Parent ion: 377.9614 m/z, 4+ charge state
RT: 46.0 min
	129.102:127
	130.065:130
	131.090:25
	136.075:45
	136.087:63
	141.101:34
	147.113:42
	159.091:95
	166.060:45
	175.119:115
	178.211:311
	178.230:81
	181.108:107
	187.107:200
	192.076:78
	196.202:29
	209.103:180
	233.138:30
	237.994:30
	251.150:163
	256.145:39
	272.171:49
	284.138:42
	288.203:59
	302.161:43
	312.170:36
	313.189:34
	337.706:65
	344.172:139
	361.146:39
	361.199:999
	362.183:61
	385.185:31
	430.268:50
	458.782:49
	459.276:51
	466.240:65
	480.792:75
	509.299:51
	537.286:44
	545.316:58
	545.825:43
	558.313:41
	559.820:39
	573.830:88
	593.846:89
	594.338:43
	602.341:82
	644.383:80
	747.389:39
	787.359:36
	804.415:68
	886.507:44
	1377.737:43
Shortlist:
1. AHPWTK[GG]VFRPR | 99%
Mods: a diglycine remnant of ubiquitin on K6
Monoisotopic mass: 1507.8160 Da
Precursor mass error: +0.3 ppm
Explained intensity: 18%
Bond coverage: 8 of 10
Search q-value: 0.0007
Source protein: Glycogen synthase kinase-3 beta (GSK3B, P49841)
Location: 298-308
Taxon: Homo sapiens
Interpreted peaks:
y1 175.119
y2 272.171
y5^2 337.706
y6^2 458.782
y7^2 509.299
y8^2 602.341
b2 209.103
b7^3 312.170
y4-17 558.313
a2 181.108
immonium W 159.091

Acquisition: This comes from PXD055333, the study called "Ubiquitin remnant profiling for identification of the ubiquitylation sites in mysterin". The material is from Homo sapiens. Experimental condition: strain: HEK293T; material: cells; genotype: mysterin RING finger mutant (H4014N) overexpression; extract: K-ε-GG ubiquitin remnant peptide enrichment. Cleavage enzyme: trypsin. The measurements used Orbitrap Fusion Lumos as the mass spectrometer and HCD for fragmentation.